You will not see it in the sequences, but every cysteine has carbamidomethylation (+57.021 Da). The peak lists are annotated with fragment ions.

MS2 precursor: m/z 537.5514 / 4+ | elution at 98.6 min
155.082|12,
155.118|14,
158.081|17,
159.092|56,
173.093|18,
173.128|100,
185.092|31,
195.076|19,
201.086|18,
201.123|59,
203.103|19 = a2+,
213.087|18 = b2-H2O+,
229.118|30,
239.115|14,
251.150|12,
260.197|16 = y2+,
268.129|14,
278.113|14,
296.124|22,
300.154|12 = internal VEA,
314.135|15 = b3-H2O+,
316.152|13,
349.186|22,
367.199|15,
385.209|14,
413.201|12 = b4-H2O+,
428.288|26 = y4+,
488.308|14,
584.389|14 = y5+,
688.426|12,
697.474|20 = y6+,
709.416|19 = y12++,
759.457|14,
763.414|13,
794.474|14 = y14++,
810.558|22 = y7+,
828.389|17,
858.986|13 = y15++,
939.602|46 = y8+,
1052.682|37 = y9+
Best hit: ETTVEAVNNHLEILRPAIK
P(correct): 0.99
Modified residues: none | Elemental formula: C94H159N27O30 | Monoisotopic mass: 2146.1746 Da | Bond coverage: 10 of 18 | Precursor neutral mass: 2146.176 Da | Stretches of unproven order: E1-V4, A6-V7, N8-H10, P16-A17, I18-K19

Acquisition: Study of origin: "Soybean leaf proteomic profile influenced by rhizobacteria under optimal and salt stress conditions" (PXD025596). The sample was obtained from Glycine max. The sample: material: leaf; setting: growth chamber, vermiculite; time: 28 days after planting. The proteins had been digested by trypsin. The experiment used Q Exactive HF as its mass spectrometer.